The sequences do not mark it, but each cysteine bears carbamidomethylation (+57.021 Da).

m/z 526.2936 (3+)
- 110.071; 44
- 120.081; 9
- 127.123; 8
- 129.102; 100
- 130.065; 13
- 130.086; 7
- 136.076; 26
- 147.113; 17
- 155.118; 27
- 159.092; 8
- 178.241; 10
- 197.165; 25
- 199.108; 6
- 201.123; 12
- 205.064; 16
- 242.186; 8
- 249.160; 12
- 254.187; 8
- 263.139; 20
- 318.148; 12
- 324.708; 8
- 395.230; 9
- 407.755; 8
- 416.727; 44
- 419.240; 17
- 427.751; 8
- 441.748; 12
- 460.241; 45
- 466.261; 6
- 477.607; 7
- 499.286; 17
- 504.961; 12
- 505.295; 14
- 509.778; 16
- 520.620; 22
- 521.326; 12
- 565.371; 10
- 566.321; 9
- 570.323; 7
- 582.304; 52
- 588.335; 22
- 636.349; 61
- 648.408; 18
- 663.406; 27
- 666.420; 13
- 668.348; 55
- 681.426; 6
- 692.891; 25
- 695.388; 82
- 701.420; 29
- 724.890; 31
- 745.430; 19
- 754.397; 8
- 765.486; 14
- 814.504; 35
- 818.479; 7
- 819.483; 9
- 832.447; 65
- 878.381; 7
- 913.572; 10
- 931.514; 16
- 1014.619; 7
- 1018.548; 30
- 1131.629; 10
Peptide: KIGM(ox)ISVHLYRPF (99%)
Mods: oxidation on M4 | Formula: C74H117N19O17S | Error: -0.4 ppm | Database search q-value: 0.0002 | Observed mass: 1575.859 Da
What each peak is: imm H (110.071), imm F (120.081), imm Y (136.076), IS internal (201.123), GM(ox) internal (205.064), b2 (242.186), y2 (263.139), IGM(ox) internal (318.148), y6²⁺ (416.727), y3 (419.240), b8²⁺ (441.748), y7²⁺ (466.261), p-CH4SO³⁺ (504.961), p-CH4SO³⁺ 13C (505.295), y8²⁺ (509.778), p-NH3³⁺ (520.620), y9²⁺ (566.321), y4 (582.304), y11-CH4SO²⁺ (636.349), y11²⁺ (668.348), b7-CH4SO (681.426), y12-CH4SO²⁺ (692.891), y5 (695.388), y12²⁺ (724.890), b7 (745.430), y6 (832.447), y7 (931.514), y8 (1018.548), y9 (1131.629)

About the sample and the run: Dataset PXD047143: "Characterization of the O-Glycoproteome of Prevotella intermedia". In terms of species, the sample is from Prevotella intermedia ATCC 25611 = DSM 20706. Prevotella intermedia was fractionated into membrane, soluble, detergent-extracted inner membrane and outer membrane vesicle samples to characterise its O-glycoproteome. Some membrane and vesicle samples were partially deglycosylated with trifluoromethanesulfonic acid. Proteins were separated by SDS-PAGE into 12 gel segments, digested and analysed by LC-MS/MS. Sample details: strain: ATCC 25611. Digestion: trypsin. These are HCD spectra acquired on Orbitrap Fusion Lumos.